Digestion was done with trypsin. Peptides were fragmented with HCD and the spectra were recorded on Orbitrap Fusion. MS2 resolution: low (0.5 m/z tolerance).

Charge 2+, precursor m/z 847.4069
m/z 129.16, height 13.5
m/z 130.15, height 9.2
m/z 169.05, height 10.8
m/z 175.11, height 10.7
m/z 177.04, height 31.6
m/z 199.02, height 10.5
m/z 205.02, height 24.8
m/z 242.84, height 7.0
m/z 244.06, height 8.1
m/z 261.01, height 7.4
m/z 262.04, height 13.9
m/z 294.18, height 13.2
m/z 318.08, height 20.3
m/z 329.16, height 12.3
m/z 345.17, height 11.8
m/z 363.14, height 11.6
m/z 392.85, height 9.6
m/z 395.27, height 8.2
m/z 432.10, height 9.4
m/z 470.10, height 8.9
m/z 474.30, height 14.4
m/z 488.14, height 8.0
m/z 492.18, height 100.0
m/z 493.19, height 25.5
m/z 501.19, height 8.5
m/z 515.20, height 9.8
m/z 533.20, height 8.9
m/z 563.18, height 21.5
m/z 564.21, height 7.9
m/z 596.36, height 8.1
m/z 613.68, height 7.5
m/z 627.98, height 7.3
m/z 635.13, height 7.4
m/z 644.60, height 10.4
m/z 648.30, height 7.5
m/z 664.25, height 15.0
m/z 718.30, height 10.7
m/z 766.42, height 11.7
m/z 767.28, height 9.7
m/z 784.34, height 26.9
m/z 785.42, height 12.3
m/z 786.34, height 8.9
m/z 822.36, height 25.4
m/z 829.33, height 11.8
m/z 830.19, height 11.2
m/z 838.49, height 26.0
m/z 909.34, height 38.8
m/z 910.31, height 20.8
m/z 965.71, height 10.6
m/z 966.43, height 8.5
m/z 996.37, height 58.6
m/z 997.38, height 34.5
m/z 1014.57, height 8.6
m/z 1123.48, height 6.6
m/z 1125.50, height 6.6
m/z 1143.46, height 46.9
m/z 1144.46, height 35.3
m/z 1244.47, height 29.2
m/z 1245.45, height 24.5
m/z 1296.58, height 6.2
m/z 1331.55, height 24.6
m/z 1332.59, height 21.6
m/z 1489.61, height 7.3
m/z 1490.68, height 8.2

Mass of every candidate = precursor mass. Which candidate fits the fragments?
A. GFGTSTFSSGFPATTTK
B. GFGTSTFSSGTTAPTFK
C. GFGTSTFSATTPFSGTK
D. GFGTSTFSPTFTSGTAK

Candidate B: GFGTSTFSSGTTAPTFK. The matched b and y ions number 11 for A, 16 for B, 11 for C and 11 for D.

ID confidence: firm, 99%
Identified fragments: 294.18 y2, 395.27 y3, 492.18 y4, 563.18 y5, 664.25 y6, 822.36 y8, 909.34 y9, 996.37 y10, 1143.46 y11, 1244.47 y12, 1331.55 y13, 1489.61 y15, 205.02 b2, 262.04 b3, 363.14 b4, 1125.50 y11-H2O, 613.68 y12-H2O++, 244.06 b3-H2O, 345.17 b4-H2O, 432.10 b5-H2O, 533.20 b6-H2O, 177.04 a2, 838.49 precursor-H2O++, 493.19 y4 isotope, 564.21 y5 isotope, 910.31 y9 isotope, 997.38 y10 isotope, 1144.46 y11 isotope, 1245.45 y12 isotope, 1332.59 y13 isotope, 1490.68 y15 isotope